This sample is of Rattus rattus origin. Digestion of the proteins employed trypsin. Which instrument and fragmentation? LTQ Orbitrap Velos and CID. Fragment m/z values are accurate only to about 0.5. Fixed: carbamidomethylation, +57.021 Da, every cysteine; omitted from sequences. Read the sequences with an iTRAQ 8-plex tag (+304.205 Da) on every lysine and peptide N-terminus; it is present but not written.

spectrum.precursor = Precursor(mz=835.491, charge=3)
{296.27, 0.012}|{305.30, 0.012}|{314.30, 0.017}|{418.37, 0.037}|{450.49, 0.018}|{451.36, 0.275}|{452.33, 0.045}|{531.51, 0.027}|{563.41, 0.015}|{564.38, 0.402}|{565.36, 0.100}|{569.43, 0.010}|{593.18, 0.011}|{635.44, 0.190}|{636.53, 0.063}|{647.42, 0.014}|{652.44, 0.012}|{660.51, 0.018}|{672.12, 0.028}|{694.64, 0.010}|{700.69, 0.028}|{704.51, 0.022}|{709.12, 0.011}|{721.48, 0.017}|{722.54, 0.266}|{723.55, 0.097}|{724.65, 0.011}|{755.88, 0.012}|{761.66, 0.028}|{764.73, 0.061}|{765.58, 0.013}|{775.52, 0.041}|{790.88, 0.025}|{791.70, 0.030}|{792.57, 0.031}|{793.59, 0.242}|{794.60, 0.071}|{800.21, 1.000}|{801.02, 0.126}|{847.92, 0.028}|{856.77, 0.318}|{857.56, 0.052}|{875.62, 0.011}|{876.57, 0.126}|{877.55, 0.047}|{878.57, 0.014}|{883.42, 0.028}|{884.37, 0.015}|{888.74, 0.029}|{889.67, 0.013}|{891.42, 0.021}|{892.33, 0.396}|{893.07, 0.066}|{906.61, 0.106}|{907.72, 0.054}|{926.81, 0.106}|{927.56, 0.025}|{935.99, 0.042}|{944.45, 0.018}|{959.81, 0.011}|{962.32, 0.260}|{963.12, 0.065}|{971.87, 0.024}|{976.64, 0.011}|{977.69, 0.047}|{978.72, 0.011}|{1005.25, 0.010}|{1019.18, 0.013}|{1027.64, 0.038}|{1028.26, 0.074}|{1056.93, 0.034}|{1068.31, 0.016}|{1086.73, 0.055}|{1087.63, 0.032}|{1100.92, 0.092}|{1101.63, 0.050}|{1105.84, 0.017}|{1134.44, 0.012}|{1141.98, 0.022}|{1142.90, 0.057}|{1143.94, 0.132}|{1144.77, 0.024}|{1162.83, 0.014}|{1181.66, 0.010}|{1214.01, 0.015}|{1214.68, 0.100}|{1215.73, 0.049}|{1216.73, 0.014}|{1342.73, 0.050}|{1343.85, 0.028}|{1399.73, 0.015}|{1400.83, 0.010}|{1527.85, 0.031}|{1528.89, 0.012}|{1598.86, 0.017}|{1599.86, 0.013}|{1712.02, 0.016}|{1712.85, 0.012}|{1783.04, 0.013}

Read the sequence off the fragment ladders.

Precursor m/z 835.491 at 3+ works out to 2503.451 Da neutral mass.

With water plus a proton (19.018) as the starting point, the y ladder from the C-terminus reads:
y1 451.36: +432.34 = K(+304.21)
y2 564.38: +113.02 = L/I
y3 635.44: +71.06 = A
y4 722.54: +87.10 = S
y5 793.59: +71.05 = A
y6 906.61: +113.02 = L/I
y7 977.69: +71.08 = A
The whole peptide (MH+) lies 1526.77 above the last y ion, matching a gap of unknown composition

Reading the b ions from the N-terminus, with a proton (1.007) as the start:
b1 418.37: +417.36 = L/I with the terminal +304.21
b2 531.51: +113.14 = L/I
b(n) 876.57: +345.06 = a gap of unknown composition
b(n) 1086.73: +210.16 = tentatively L/I + P, order unknown
b(n) 1214.68: +127.95 = Q
b(n) 1342.73: +128.05 = Q
b(n) 1527.85: +185.12 = tentatively A + N, or G + Q, order unknown
b(n) 1598.86: +71.01 = A
b(n) 1712.02: +113.16 = L/I
b(n) 1783.04: +71.02 = A

These singly charged ions give only part of the sequence: LL<gap 345.06><gap 210.16>QQ<gap 185.12>ALASALK. Leu and Ile weigh the same, so both are written L.

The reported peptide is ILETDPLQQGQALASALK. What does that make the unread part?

Gap 345.06 -> ETD (345.117)
Gap 210.16 -> PL (210.137)
Gap 185.12 -> GQ (185.080)
Its calculated mass is 2503.447 Da, and the precursor gives 2503.451.

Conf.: 99%
Peak labels: 418.37 b1, 451.36 y1, 452.33 y1 isotope, 531.51 b2, 564.38 y2, 565.36 y2 isotope, 635.44 y3, 636.53 y3 isotope, 672.12 b9 2+, 704.51 y4-H2O, 722.54 y4, 723.55 y4 isotope, 775.52 y5-H2O, 793.59 y5, 794.60 y5 isotope, 800.21 b12 2+, 856.77 b13 2+, 876.57 b5, 877.55 b5 isotope, 892.33 b14 2+, 906.61 y6, 907.72 y6 isotope, 926.81 b15-H2O 2+, 962.32 b16-H2O 2+, 977.69 y7, 978.72 y7 isotope, 1027.64 b17 2+, 1086.73 b7, 1214.68 b8, 1215.73 b8 isotope, 1342.73 b9, 1343.85 b9 isotope, 1527.85 b11, 1528.89 b11 isotope, 1598.86 b12, 1599.86 b12 isotope, 1712.02 b13, 1712.85 b13 isotope, 1783.04 b14